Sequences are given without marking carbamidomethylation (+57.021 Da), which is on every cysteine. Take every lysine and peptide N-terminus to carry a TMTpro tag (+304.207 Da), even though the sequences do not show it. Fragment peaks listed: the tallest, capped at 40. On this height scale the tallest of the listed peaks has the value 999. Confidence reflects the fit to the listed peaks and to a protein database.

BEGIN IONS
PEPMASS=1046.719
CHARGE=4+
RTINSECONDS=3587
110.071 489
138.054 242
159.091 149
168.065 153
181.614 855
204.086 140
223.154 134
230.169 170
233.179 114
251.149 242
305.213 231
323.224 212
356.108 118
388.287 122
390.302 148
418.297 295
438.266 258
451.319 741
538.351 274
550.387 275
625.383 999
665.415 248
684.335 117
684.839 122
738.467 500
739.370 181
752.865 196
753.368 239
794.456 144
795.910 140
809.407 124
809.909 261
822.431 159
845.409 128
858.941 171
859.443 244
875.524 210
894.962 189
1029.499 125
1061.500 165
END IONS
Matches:
- IALESEGRPEEQM[Oxidation]ESDNCS[Phospho]GGDDDWTHLSSK 0.65
- IALESEGRPEEQM[Oxidation]ES[Phospho]DNCSGGDDDWTHLSSK 0.10
- IALESEGRPEEQM[Oxidation]ESDNCSGGDDDWT[Phospho]HLSSK 0.10
- something else 0.15
Source protein: Sequestosome-1 (SQSTM1, Q13501) | Species: Homo sapiens | Neutral mass: 4182.847 Da
Fragment matches (top candidate): 110.07 imm(H) | 159.09 imm(W) | 223.15 int HL-CO | 251.15 int HL | 305.21 whole tag | 390.30 a1+ | 418.30 b1+ | 438.27 y5++ | 451.32 y1+ | 538.35 y2+ | 625.38 y3+ | 738.47 y4+ | 822.43 b12++ | 875.52 y5+ | 1061.50 b16++

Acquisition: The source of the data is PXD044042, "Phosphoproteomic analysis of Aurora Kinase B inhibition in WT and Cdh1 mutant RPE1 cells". Species sampled: Homo sapiens. The sample: strain: RPE1; material: cells; tmt mix: wild type and Cdh1 mutant, barasertib and untreated. Digestion was done with trypsin. MS instrument: Orbitrap Eclipse | fragmentation: HCD.